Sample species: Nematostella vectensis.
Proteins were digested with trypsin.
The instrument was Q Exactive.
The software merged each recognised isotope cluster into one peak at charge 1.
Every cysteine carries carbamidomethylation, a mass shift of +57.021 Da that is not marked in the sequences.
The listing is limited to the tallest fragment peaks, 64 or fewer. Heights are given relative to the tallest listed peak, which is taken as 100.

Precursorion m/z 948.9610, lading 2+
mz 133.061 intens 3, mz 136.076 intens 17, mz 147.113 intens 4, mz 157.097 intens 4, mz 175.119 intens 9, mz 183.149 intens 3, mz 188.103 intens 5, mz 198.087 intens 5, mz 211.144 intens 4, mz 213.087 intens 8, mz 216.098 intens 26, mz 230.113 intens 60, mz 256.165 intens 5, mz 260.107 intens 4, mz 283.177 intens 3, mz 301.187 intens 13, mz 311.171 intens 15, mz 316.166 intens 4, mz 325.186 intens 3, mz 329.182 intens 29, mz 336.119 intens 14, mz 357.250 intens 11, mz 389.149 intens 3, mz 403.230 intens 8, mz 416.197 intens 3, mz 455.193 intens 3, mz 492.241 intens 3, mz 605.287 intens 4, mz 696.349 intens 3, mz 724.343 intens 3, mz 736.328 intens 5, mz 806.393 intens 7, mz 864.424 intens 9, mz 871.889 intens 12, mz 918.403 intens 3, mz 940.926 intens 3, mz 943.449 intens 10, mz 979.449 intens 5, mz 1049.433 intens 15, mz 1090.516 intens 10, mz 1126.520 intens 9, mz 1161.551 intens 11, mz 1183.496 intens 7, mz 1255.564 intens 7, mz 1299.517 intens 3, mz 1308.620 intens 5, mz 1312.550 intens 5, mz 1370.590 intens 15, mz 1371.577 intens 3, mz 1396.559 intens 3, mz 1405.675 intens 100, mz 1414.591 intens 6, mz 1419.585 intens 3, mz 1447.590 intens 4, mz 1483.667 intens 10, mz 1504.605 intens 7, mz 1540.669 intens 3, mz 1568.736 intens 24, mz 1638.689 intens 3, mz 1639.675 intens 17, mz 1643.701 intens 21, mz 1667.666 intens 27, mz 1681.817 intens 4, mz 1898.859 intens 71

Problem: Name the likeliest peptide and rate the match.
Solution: NTLYPFAFHCTGMPIK 0.99

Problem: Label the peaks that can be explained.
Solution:
| m/z | ion |
|---|---|
| 136.076 | imm Y |
| 147.113 | y1 |
| 183.149 | int. PI-28 |
| 188.103 | a2 |
| 198.087 | b2-18 |
| 211.144 | int. PI |
| 216.098 | b2 |
| 301.187 | a3 |
| 311.171 | b3-18 |
| 316.166 | int. PFA |
| 329.182 | b3 |
| 357.250 | y3 |
| 492.241 | b4 |
| 806.393 | y7 |
| 943.449 | y8 |
| 1090.516 | y9 |
| 1161.551 | y10 |
| 1308.620 | y11 |
| 1405.675 | y12 |
| 1540.669 | b13 |
| 1568.736 | y13 |
| 1681.817 | y14 |